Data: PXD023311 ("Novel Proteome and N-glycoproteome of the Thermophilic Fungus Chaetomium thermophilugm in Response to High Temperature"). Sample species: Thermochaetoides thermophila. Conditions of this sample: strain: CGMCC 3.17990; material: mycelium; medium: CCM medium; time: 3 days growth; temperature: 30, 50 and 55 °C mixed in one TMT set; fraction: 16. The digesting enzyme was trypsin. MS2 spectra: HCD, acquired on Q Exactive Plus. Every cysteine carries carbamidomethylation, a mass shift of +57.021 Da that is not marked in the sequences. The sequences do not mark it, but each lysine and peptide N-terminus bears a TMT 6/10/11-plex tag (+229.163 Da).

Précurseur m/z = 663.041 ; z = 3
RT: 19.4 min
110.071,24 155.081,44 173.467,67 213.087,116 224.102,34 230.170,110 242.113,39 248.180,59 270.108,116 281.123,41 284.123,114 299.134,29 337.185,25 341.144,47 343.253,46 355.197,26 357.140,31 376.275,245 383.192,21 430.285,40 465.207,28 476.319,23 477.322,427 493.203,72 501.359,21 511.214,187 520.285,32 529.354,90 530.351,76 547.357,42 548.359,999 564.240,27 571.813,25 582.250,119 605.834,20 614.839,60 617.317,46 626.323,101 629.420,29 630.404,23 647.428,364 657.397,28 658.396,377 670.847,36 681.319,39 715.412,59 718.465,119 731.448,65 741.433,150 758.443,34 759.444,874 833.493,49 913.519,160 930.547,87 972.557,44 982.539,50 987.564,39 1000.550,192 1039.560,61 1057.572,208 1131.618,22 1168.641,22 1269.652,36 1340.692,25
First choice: ISVETPGSGPDAVATK
Reliability: 0.99
Mods: only the fixed ones | Monoisotopic mass: 1986.1039 Da | Bonds covered: 15 of 15 | Protein match: rRNA 2'-O-methyltransferase fibrillarin (CTHT_0067980, G0SGY2) | Taxon: Chaetomium thermophilum | Neutral mass: 1986.101 Da | Stretches of unproven order: none
Assigned peaks: 376.275 = y1 +K; 477.322 = y2 +T; 548.359 = y3 +A; 647.428 = y4 +V; 718.465 = y5 +A; 833.493 = y6 +D; 930.547 = y7 +P; 987.564 = y8 +G; 1131.618 = y10 +GS; 614.839 = y11^2+ +P; 343.253 = b1 +I; 430.285 = b2 +S; 529.354 = b3 +V; 658.396 = b4 +E; 759.444 = b5 +T; 913.519 = b7 +PG; 1000.550 = b8 +S; 1057.572 = b9 +G; 1269.652 = b11 +PD; 1340.692 = b12 +A; 530.351 = y3-H2O; 629.420 = y4-H2O; 630.404 = y4-NH3; 605.834 = y11-H2O^2+; 741.433 = b5-H2O; 982.539 = b8-H2O; 1039.560 = b9-H2O; 501.359 = a3; 731.448 = a5; 972.557 = a8; 155.081 = PG internal; 213.087 = PD internal; 224.102 = PGS-H2O internal; 242.113 = PGS internal; 270.108 = GPD internal; 284.123 = PDA internal; 299.134 = PGSG internal; 341.144 = GPDA internal; 357.140 = SGPD internal; 383.192 = PDAV internal; 511.214 = PGSGPD internal; 230.170 = tag ion